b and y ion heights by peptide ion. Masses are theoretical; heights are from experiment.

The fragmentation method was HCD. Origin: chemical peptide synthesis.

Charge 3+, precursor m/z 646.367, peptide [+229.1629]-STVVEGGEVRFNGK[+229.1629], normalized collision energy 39
317.202 [14] = b1
376.276 [26] = y1
418.250 [21] = b2
433.297 [14] = y2
475.293 [100] = y6++
517.318 [26] = b3
547.340 [17] = y3
596.835 [43] = y9++
616.387 [30] = b4
661.357 [17] = y10++
694.409 [25] = y4
710.891 [19] = y11++
745.429 [19] = b5
760.425 [13] = y12++
802.451 [13] = b6
810.949 [16] = y13++
859.472 [19] = b7
988.515 [31] = b8

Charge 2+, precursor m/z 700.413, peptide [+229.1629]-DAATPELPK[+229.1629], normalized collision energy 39
345.197 [36] = b1
376.276 [15] = y1
416.234 [29] = b2
473.328 [100] = y2
487.271 [47] = b3
586.413 [15] = y3
588.319 [40] = b4
715.455 [2] = y4
812.508 [26] = y5
814.414 [23] = b6
913.556 [4] = y6
927.498 [9] = b7
984.593 [2] = y7
1055.630 [2] = y8

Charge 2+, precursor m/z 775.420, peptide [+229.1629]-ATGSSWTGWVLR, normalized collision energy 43
175.119 [100] = y1
288.203 [12] = y2
301.207 [47] = b1
387.271 [6] = y3
402.255 [20] = b2
459.276 [20] = b3
546.308 [36] = b4
573.351 [5] = y4
630.372 [11] = y5
633.341 [60] = b5
731.420 [6] = y6
819.420 [19] = b6
917.499 [4] = y7
920.468 [16] = b7
977.489 [22] = b8
1091.563 [3] = y9
1148.585 [4] = y10
1249.632 [3] = y11

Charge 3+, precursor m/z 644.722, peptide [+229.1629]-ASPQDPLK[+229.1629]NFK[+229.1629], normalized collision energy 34
301.207 [22] = b1
376.276 [13] = y1
388.239 [29] = b2
497.826 [7] = y4++
523.344 [8] = y2
554.368 [4] = y5++
602.895 [100] = y6++
613.351 [6] = b4
637.387 [15] = y3
648.390 [4] = b8++
660.408 [2] = y7++
705.411 [3] = b9++
728.378 [69] = b5
772.964 [11] = y9++
778.945 [1] = b10++
816.480 [6] = y10++
938.514 [2] = b7
994.645 [4] = y4
1107.729 [1] = y5
1204.782 [5] = y6

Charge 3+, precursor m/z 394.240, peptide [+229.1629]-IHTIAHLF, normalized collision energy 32
166.086 [41] = y1
240.660 [18] = b2++
279.170 [8] = y2
291.184 [25] = b3++
343.254 [52] = b1
347.726 [13] = b4++
383.245 [24] = b5++
416.229 [7] = y3
451.774 [8] = b6++
480.313 [33] = b2
487.266 [7] = y4
508.316 [5] = b7++
581.361 [41] = b3
600.350 [4] = y5
694.445 [49] = b4
701.398 [3] = y6
765.482 [100] = b5

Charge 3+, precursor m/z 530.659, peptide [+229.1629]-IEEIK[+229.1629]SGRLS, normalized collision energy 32
106.050 [3] = y1
219.134 [11] = y2
343.254 [18] = b1
438.777 [5] = y6++
472.297 [21] = b2
495.319 [47] = y7++
519.289 [13] = y5
536.344 [100] = b5++
559.840 [29] = y8++
579.860 [32] = b6++
601.339 [42] = b3
608.371 [29] = b7++
624.361 [61] = y9++
876.546 [8] = y6

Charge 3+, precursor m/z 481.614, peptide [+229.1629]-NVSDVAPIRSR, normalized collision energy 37
175.119 [7] = y1
262.151 [3] = y2
314.698 [18] = y5++
344.213 [12] = b1
350.217 [11] = y6++
399.751 [45] = y7++
418.252 [1] = y3
443.282 [10] = b2
457.264 [1] = y8++
500.780 [3] = y9++
530.314 [6] = b3
531.336 [2] = y4
550.315 [4] = y10++
591.346 [1] = b9++
628.389 [16] = y5
645.341 [100] = b4
699.426 [5] = y6
744.409 [16] = b5
798.494 [2] = y7
815.446 [7] = b6
1000.553 [2] = y9

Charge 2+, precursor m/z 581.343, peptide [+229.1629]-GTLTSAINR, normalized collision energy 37
175.119 [97] = y1
287.192 [20] = b1
289.162 [13] = y2
388.239 [33] = b2
402.246 [8] = y3
473.283 [5] = y4
501.323 [33] = b3
560.315 [21] = y5
602.371 [34] = b4
661.363 [21] = y6
689.403 [64] = b5
760.440 [100] = b6
774.447 [15] = y7
873.524 [27] = b7
875.495 [13] = y8
987.567 [28] = b8

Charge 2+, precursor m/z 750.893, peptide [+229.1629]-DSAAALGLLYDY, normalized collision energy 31
182.081 [4] = y1
297.108 [7] = y2
432.229 [1] = b2
460.171 [4] = y3
503.266 [4] = b3
574.303 [12] = b4
645.341 [33] = b5
758.425 [21] = b6
815.446 [100] = b7
928.530 [66] = b8
1041.614 [22] = b9
1319.704 [2] = b11